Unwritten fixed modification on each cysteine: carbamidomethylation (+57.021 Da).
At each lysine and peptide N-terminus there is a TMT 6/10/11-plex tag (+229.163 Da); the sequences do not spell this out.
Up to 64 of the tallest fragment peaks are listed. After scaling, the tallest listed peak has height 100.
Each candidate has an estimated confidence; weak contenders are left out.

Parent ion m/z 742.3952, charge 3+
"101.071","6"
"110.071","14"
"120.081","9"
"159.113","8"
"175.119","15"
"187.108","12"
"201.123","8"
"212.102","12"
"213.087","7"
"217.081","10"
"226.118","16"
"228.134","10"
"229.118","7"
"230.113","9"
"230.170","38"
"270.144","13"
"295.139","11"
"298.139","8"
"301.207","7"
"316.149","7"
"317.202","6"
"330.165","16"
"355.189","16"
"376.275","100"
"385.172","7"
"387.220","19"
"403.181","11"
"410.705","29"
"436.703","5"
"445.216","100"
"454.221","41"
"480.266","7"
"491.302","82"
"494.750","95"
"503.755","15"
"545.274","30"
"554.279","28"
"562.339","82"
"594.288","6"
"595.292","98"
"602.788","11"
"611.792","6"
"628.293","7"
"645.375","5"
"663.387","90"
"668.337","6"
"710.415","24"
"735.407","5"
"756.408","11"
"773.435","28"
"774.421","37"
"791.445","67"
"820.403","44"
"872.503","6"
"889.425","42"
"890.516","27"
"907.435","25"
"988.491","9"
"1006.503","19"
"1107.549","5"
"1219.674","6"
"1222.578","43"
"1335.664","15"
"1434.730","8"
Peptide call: SYDPQSVTDLVQTADK 0.99
PTMs: only the fixed ones
Elemental formula: C91[13C]8H159N21[15N]2O34
Precursor mass error: +0.4 ppm
Matched intensity: 68%
Backbone bonds with an ion: 14 of 15
Residues the ladder does not order: P4-Q5
Identified fragments: 101.071 is Imm-Q, 159.113 is internal-SV-28, 187.108 is internal-SV, 201.123 is internal-VT, 212.102 is internal-QT-18, 213.087 is internal-DP, 217.081 is internal-TD, 226.118 is internal-PQ, 228.134 is internal-VQ, 229.118 is internal-DL, 230.113 is internal-QT, 230.170 is intact tag, 298.139 is internal-VTD-18, 316.149 is internal-VTD, 317.202 is b1, 330.165 is internal-TDL, 376.275 is y1, 387.220 is y5-18^2+, 403.181 is internal-SVTD, 480.266 is b2, 491.302 is y2, 562.339 is y3, 595.292 is b3, 628.293 is internal-PQSVTD, 645.375 is y4-18, 663.387 is y4, 773.435 is y5-18, 774.421 is y5-17, 791.445 is y5, 820.403 is b5, 872.503 is y6-18, 889.425 is b6-18, 890.516 is y6, 907.435 is b6, 988.491 is b7-18, 1006.503 is b7, 1107.549 is b8, 1219.674 is y9, 1222.578 is b9, 1335.664 is b10, 1434.730 is b11

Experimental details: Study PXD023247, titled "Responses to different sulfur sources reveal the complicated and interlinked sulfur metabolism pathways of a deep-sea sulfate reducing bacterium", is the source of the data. Sample species: Oceanidesulfovibrio marinus. The digesting enzyme was trypsin. The instrument was Q Exactive Plus, and the fragmentation method was HCD.